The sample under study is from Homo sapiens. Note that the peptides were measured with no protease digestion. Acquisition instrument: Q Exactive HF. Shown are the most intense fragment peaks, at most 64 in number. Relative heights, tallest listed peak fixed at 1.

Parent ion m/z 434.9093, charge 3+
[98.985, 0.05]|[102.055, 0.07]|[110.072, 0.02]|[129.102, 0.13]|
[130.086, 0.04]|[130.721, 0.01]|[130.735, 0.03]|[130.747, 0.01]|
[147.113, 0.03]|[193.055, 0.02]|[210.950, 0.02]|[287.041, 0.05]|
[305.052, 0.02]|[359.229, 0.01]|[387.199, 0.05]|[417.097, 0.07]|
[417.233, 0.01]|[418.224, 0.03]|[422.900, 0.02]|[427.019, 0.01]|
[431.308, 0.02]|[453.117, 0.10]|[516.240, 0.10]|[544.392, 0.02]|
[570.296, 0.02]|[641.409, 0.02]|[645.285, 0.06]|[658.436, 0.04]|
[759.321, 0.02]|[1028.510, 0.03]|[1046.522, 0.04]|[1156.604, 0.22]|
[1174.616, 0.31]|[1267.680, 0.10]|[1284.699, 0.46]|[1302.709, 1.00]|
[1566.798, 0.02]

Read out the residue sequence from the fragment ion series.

Precursor record: m/z 434.9093 | charge 3+ | neutral mass 1301.706 Da.

The y-ion series, read from the C-terminus, with a start of 19.018 (water plus a proton):
y1 147.113: +128.095 = K
y3 431.308: +284.195 = a gap that may be K + R (this step gives no order)
y4 544.392: +113.084 = L/I
y5 658.436: +114.044 = N
What remains between the final y ion and the whole peptide (MH+)? 644.28 = an open gap

Start at 1.007 (a proton) and follow the b series from the N-terminus:
b? 387.199: +386.192 = an open gap
b? 516.240: +129.041 = E
b? 645.285: +129.045 = E
b? 759.321: +114.036 = N
b? 1028.510: +269.189 = a gap that may be L/I + R (this step gives no order)
b? 1156.604: +128.094 = K
From: last b ion; to: whole peptide (MH+ - H2O); difference: 128.10 = K

The complement of y 431.308 lies 156.10 from b 1028.510: R

What the steps support is [gap 386.192]EENLRKK; they leave the rest open. I and L are not distinguished.

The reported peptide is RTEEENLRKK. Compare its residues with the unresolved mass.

386.192: RTE, 386.191 by calculation
Whole peptide: calculated 1301.705 Da, measured 1301.706.

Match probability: 0.99
Fragment ions:
immonium E: 102.06
y1-H2O: 129.10
y1-NH3: 130.09
y1: 147.11
b3: 387.20
y3: 431.31
b4: 516.24
y4: 544.39
b9-NH3++: 570.30
y5-NH3: 641.41
b5: 645.29
y5: 658.44
b6: 759.32
b8: 1028.51
b9: 1156.60
prec: 1302.71